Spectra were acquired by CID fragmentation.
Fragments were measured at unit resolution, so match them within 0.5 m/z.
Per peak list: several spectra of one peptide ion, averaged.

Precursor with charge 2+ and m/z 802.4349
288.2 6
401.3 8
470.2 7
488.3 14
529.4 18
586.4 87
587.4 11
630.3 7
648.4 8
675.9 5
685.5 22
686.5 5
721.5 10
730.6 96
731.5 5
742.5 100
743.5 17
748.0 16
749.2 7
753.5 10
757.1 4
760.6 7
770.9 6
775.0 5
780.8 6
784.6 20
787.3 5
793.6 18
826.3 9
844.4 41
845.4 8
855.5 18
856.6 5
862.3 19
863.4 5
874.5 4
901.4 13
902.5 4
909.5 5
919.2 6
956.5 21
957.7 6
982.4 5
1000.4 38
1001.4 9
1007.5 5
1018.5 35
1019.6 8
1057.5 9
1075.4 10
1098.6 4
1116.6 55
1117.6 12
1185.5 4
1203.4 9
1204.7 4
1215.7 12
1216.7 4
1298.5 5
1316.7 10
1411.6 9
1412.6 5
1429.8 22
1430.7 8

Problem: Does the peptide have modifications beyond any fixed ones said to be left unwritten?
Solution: Yes. Modification entry: carbamidomethylation on C6.

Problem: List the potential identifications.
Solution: GSPFVC(cam)TIGVGQLIR [almost certain, 99%]

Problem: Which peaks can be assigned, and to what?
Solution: {"288.2": "y2", "401.3": "y3", "470.2": "b5-H2O", "488.3": "b5", "529.4": "y4", "586.4": "y5", "587.4": "y5 13C", "630.3": "b6-H2O", "648.4": "b6", "685.5": "y6", "686.5": "y6 13C", "730.6": "y13++", "742.5": "y7", "743.5": "y7 13C", "793.6": "precursor-H2O++", "844.4": "b8-H2O", "845.4": "b8-H2O 13C", "855.5": "y8", "856.6": "y8 13C", "862.3": "b8", "863.4": "b8 13C", "901.4": "b9-H2O", "902.5": "b9-H2O 13C", "956.5": "y9", "1018.5": "b10", "1019.6": "b10 13C", "1057.5": "b11-H2O", "1075.4": "b11", "1098.6": "y10-H2O", "1116.6": "y10", "1117.6": "y10 13C", "1185.5": "b12-H2O", "1215.7": "y11", "1216.7": "y11 13C", "1316.7": "b13", "1429.8": "b14", "1430.7": "b14 13C"}

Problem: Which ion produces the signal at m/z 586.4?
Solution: The signal at m/z 586.4 corresponds to y5, namely the last 5 residues (GQLIR), charge 1+.

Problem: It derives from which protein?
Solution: Peptidyl-prolyl cis-trans isomerase (fkh1, O42993), residues 44 to 58.

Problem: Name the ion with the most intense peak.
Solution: The peak at m/z 742.5 comes from y7, that is, the last 7 residues (GVGQLIR), charge 1+.